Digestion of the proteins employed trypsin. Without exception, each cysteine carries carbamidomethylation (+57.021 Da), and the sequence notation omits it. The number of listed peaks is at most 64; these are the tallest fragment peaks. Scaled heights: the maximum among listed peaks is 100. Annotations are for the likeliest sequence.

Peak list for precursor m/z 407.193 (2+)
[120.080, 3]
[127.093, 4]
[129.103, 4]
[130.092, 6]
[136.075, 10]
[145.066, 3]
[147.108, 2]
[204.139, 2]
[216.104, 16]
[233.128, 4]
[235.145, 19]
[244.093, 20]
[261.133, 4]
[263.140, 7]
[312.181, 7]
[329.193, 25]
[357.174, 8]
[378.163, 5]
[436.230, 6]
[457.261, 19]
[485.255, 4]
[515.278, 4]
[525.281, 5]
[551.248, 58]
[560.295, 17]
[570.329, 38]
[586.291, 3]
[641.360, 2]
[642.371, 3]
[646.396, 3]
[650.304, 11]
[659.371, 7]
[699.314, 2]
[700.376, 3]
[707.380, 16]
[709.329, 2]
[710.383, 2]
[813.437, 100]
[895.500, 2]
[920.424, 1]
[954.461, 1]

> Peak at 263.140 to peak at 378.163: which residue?
For a gap of 115.023, the match is aspartate (D), with residue mass 115.027.

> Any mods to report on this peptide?
Nope.

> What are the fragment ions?
y1 = 147.108, y4 = 436.230, y5 = 551.248, y6 = 650.304, b2 = 263.140, b3 = 378.163, y1-H2O = 129.103, a2 = 235.145, imm(Y) = 136.075

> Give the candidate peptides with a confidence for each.
YVDMSAK, very high

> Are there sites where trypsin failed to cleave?
No, none.

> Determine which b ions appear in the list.
b2 and b3.